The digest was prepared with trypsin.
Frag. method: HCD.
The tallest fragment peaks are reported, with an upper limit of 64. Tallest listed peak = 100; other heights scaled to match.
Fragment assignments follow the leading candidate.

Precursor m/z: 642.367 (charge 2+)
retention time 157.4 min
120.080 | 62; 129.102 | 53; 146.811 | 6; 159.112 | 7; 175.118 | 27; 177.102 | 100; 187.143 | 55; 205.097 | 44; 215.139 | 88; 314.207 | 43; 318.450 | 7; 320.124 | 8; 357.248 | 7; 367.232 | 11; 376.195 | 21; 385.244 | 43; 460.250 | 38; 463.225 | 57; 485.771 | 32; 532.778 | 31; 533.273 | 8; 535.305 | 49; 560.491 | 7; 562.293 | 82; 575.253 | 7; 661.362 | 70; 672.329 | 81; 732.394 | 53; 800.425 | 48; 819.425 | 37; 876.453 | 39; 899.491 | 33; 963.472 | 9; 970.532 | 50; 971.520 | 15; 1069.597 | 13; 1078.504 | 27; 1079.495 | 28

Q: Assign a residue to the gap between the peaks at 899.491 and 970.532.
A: Observed difference: 71.041. Matching residue: alanine (A). Residue mass: 71.037.

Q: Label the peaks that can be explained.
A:
175.118  y1 +R
460.250  y4 +GVQ(+0.98)
672.329  y6 +PD
800.425  y7 +K
899.491  y8 +V
970.532  y9 +A
485.771  y9++
1069.597  y10 +V
535.305  y10++
215.139  b2 +TL
314.207  b3 +V
385.244  b4 +A
367.232  b4-H2O
187.143  a2
357.248  a4

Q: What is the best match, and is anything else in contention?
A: TLVAVKPDGVQ(+0.98)R (prob. 0.99)

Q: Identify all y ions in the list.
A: y1, y4, y6, y7, y8, y9 and y10.

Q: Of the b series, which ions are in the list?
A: b2, b3 and b4.

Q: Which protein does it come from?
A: Nucleoside diphosphate kinase, mitochondrial (NME4, O00746), residues 40 to 51.